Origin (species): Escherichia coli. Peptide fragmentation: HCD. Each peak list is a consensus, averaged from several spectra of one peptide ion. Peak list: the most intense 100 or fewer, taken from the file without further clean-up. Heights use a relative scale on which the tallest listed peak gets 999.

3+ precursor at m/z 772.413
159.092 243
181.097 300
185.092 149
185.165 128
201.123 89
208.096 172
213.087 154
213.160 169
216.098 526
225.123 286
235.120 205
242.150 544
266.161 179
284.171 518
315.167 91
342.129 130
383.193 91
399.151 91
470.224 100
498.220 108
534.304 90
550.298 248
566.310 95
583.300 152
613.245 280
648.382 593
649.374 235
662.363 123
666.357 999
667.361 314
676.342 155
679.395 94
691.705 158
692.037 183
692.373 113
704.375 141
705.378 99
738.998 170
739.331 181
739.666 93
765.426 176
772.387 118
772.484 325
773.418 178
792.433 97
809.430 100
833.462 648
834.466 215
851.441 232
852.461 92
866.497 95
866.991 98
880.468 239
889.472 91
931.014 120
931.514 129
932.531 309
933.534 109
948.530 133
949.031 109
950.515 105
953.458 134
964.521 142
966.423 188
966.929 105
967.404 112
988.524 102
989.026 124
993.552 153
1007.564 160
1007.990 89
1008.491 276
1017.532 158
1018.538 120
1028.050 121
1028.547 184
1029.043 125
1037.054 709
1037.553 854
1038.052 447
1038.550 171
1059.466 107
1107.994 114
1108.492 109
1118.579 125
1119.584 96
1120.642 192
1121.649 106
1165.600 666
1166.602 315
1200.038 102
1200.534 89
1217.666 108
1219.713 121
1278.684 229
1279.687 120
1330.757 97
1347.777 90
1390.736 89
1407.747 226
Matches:
1) LQ[+0.9840]PDEGVDIQVLNKVPGLDHK	firm, 99%
Modifications: deamidation on Q2; Chemical formula: C102H167N27O34; Calculated mass: 2314.2169 Da; Intensity explained: 39%; Backbone bonds with an ion: 11 of 20; Source protein: Glucose-6-phosphate 1-dehydrogenase (zwf, P0AC53); Taxon: Escherichia coli; Order not fixed by the main ion series: L1-Q2, G6-I9, N13-K14, P16-D19, H20-K21
Peak identities:
  225.123 b2-H2O
  266.161 y2-H2O
  284.171 y2
  342.129 int. Q[+0.9840]PD
  383.193 int. PGLD
  399.151 int. PDEG
  498.220 int. PDEGV
  613.245 int. PDEGVD
  666.357 y6
  667.361 y6 iso1
  691.705 y19^3+
  692.037 y19^3+ iso1
  692.373 y19^3+ iso2
  765.426 y7
  866.497 y16^2+
  866.991 y16^2+ iso1
  931.014 y17^2+
  931.514 y17^2+ iso1
  950.515 b18-NH3^2+
  988.524 y18^2+
  989.026 y18^2+ iso1
  1007.564 y9
  1028.050 y19-H2O^2+
  1028.547 y19-NH3^2+
  1029.043 y19-NH3^2+ iso1
  1037.054 y19^2+
  1037.553 y19^2+ iso1
  1038.052 y19^2+ iso2
  1038.550 y19^2+ iso3
  1120.642 y10
  1121.649 y10 iso1
  1219.713 y11
  1330.757 y12-NH3
  1347.777 y12